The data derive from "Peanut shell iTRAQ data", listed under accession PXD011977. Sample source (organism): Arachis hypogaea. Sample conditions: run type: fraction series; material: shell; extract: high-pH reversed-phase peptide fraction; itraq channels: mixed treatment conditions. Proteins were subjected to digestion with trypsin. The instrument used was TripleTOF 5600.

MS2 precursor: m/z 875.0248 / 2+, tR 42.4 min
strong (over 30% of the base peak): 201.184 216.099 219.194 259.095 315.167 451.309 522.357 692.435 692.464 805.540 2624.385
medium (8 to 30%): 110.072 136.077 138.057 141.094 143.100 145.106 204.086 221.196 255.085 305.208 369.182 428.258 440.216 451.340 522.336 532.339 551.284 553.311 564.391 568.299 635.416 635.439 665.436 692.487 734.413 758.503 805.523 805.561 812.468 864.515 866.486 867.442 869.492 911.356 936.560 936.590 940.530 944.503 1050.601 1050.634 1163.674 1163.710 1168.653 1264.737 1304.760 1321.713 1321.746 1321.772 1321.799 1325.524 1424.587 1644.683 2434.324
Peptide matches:
1. TNVIGTLNMLGLAK[+304.2054] | confident, 99%
PTMs: an iTRAQ 8-plex tag on K14
Molecular formula: C70[13C]7H137N20[15N]O22S
Calculated monoisotopic mass: 1748.0173 Da
Cleavages seen: 11 of 13
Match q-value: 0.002
Precursor neutral mass: 1748.035 Da
Order not fixed by the main ion series: T1-N2, A13-K14
Ions assigned: 216.099 -> b2, 315.167 -> b3, 428.258 -> b4, 522.357 -> y2, 568.299 -> b6-H2O, 635.439 -> y3, 692.464 -> y4, 805.540 -> y5, 866.486 -> p-NH3(2+), 936.590 -> y6, 944.503 -> b9, 1050.634 -> y7, 1163.710 -> y8, 1264.737 -> y9, 1304.760 -> y10-NH3, 1321.772 -> y10